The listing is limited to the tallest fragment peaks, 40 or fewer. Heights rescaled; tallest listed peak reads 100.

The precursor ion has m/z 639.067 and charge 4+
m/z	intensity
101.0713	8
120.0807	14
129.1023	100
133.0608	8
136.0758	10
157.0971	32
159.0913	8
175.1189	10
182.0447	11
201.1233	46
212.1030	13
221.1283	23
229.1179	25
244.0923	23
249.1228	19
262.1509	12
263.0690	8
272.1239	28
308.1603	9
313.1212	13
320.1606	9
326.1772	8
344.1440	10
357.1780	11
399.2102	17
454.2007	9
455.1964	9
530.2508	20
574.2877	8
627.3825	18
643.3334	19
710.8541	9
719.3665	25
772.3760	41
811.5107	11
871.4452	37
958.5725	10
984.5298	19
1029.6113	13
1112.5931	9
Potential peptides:
1. GVDLDQLLDM[+15.9949]PNNQLVELMHSR (confidence 99%)
Elemental formula: C107H177N31O37S2
Explained intensity: 73%
Bond coverage: 12 of 21
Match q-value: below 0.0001
Organism: Drosophila melanogaster
Explained peaks: a2 = 129.1023 | int. DL-CO = 201.1233 | y6 = 772.3760 | y7 = 871.4452 | b2 = 157.0971 | b3 = 272.1239 | y12^2+ = 719.3665 | int. DL = 229.1179 | int. DQ = 244.0923 | y4 = 530.2508 | y8 = 984.5298 | y5 = 643.3334 | y3 = 399.2102 | int. PN = 212.1030 | y2 = 262.1509 | int. LDQ = 357.1780 | int. DLD = 344.1440 | y1 = 175.1189 | y12-NH3^2+ = 710.8541 | int. PNNQ = 454.2007 | y9 = 1112.5931 | Imm-Q = 101.0713 | int. DM[+15.9949] = 263.0690

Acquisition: The sample derives from Drosophila melanogaster. Proteins were proteolysed with trypsin. The fragmentation method was HCD, and the measurements were made on Q Exactive.